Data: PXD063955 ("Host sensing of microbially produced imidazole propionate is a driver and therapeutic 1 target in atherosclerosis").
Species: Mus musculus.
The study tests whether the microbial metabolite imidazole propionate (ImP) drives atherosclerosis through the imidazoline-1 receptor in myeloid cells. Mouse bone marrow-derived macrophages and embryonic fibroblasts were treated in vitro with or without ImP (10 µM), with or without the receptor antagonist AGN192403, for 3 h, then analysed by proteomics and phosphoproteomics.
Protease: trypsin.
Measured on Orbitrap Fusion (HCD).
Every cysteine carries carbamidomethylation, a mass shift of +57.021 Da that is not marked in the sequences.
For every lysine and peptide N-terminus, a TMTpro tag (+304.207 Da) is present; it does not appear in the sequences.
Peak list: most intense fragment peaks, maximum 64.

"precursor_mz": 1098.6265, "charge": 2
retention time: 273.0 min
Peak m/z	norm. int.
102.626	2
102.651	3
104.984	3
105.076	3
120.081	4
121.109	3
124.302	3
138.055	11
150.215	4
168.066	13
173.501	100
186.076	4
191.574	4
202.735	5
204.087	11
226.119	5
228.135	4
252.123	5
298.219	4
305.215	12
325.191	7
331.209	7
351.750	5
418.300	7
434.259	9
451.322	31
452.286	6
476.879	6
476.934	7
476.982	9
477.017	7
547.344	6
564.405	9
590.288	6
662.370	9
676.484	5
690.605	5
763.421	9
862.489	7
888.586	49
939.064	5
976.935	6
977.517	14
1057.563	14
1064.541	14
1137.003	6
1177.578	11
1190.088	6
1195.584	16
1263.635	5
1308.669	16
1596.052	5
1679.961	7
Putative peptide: ELDTVDSMIPQVIK
Match confidence: 99%
Other contenders: -
PTMs: only the fixed ones | Formula: C85[13C]14H168N18[15N]4O30S | Monoisotopic mass: 2195.2369 Da | Cleavages seen: 11 of 13 | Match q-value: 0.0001 | Protein's organism: Mus musculus
Identified fragments: y5 = 888.586 | y1 = 451.322 | b8 = 1195.584 | b9 = 1308.669 | b7 = 1064.541 | b6 = 977.517 | whole tag = 305.215 | b8-H2O = 1177.578 | b3 = 662.370 | b4 = 763.421 | b1 = 434.259 | y2 = 564.405 | b5 = 862.489 | internal-PQV = 325.191 | b2 = 547.344